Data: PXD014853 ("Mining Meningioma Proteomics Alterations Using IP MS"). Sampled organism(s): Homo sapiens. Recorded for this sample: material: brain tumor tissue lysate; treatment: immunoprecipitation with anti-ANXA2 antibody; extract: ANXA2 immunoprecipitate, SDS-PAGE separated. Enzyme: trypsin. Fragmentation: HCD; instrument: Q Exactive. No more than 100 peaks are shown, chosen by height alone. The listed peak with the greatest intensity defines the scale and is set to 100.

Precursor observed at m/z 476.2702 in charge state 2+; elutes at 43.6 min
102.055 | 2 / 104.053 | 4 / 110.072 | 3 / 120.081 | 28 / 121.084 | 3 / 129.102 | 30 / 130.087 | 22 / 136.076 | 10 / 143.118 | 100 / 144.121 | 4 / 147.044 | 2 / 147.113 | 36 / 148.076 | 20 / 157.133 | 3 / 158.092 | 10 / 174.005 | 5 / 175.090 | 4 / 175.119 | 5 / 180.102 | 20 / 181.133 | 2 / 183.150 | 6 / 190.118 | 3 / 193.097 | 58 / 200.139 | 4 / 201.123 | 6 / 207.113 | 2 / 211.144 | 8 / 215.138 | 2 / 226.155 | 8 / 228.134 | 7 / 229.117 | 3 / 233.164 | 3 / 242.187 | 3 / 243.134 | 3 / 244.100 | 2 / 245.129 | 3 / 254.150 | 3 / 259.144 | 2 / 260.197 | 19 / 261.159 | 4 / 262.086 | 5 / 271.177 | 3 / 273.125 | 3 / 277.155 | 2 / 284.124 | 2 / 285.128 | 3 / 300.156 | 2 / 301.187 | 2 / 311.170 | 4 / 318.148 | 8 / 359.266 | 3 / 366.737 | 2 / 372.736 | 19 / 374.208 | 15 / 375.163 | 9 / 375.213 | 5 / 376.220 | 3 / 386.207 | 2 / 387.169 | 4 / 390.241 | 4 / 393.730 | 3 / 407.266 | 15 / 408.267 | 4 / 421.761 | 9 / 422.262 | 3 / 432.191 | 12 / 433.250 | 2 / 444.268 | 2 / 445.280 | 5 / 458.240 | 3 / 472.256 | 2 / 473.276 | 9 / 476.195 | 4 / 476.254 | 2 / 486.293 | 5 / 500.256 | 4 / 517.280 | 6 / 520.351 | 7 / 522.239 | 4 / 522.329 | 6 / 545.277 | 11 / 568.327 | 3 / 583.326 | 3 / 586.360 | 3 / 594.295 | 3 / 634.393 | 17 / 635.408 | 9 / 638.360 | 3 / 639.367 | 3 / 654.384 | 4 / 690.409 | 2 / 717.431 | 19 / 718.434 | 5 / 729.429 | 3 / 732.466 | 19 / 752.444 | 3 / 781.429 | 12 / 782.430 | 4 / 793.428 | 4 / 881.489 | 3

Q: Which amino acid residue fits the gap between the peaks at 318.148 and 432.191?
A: The gap is 114.043, which matches asparagine (N), residue mass 114.043.

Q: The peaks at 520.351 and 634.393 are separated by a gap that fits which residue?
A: The gap is 114.042, which matches asparagine (N), residue mass 114.043.

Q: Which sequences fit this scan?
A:
1. [Carbamidomethyl]-LM[Oxidation]NIFLK (good)

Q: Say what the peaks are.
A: 104.053 [M immonium], 120.081 [F immonium], 121.084 [F immonium M+1], 129.102 [y1-H2O], 130.087 [y1-NH3], 143.118 [a1], 144.121 [a1 M+1], 147.113 [y1], 242.187 [y2-H2O], 254.150 [b2-CH4SO], 260.197 [y2], 318.148 [b2], 390.241 [y3-NH3], 407.266 [y3], 408.267 [y3 M+1], 432.191 [b3], 444.268 [prec-CH4SO^2+], 517.280 [a4], 520.351 [y4], 522.239 [internal-M[Oxidation]NIF], 545.277 [b4], 634.393 [y5], 717.431 [y6-CH4SO], 718.434 [y6-CH4SO M+1], 781.429 [y6], 782.430 [y6 M+1]

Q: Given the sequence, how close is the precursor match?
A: Compared with the calculated m/z (476.2702), the error amounts to -0.1 ppm.

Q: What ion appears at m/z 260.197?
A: The signal at m/z 260.197 is annotated y2: the last 2 residues (LK), charge 1+.